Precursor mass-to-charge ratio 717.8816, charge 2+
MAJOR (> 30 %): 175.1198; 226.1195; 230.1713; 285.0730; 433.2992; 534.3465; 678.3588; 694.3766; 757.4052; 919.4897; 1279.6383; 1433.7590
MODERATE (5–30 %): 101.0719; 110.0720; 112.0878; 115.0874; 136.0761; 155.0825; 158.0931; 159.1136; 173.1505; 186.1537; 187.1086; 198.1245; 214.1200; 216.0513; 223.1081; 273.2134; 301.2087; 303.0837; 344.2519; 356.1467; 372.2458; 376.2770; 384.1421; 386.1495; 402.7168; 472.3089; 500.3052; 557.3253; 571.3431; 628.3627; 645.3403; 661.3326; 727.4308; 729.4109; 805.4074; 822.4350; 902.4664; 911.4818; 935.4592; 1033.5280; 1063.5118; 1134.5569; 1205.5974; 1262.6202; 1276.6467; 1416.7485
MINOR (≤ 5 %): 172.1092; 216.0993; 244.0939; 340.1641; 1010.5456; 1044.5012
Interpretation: [+229.1629]-AAQAGEPGVSYR - 99%
Mods: a TMT 6/10/11-plex tag on the N-terminus | Chemical formula: C59[13C]4H100N17[15N]O20 | Intensity explained: 33% | Precursor neutral mass: 1433.749 Da | Order taken from the database: P7-G8, S10-Y11
Peak identities: 230.1713: whole tag, 175.1198: y1, 678.3588: y6, 757.4052: b6, 301.2087: b1, 628.3627: b5, 500.3052: b3, 273.2134: a1, 372.2458: b2, 101.0719: immonium Q, 729.4109: a6, 1134.5569: y11, 112.0878: immonium R-NH3, 158.0931: y1-NH3, 935.4592: y9, 661.3326: y6-NH3, 136.0761: immonium Y, 472.3089: a3, 1063.5118: y10, 911.4818: b8, 571.3431: b4, 344.2519: a2, 1010.5456: b9

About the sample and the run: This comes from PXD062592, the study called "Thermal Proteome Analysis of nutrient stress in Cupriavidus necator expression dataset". The sample comes from Cupriavidus necator H16. Conditions of this sample: strain: H16; material: cells. For digestion, trypsin was used. Which instrument? Q Exactive. Multiply charged fragments may be listed at their singly charged m/z, since the data were charge-deconvoluted.